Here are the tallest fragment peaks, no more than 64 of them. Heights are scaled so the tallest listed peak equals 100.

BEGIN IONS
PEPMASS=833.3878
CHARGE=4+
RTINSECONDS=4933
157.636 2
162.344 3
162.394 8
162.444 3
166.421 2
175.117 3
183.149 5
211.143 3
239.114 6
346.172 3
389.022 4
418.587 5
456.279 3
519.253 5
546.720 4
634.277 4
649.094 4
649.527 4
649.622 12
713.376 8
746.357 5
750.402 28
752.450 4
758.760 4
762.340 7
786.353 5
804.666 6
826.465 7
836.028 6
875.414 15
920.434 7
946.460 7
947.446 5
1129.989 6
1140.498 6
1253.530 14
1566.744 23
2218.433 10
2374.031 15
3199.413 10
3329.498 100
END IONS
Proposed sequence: KEGEVGLLMDEC[Carbamidomethyl]NNLKEQC[Carbamidomethyl]HALQDENTR
Confidence in the match: probable
Lower-ranked matches: none
Formula: C134H220N42O51S3
Calculated mass: 3329.5075 Da
Matched intensity: 21%
Bonds covered: 10 of 27
Neutral mass: 3329.522 Da
Residues the ladder does not order: K1-L7, E11-H20, E25-T27
Assigned peaks: 175.117 [y1] | 519.253 [y4] | 634.277 [y5] | 713.376 [b7] | 762.340 [y6] | 786.353 [b14-H2O^2] | 826.465 [b8] | 875.414 [y7] | 946.460 [y8] | 1129.989 [y18^2] | 2374.031 [y19]

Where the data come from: The sample was sourced from Carassius carassius. Recorded for this sample: material: brain; extract: phosphopeptides (TiO2 enrichment). The proteins were cleaved with trypsin. Spectra were acquired on Q Exactive.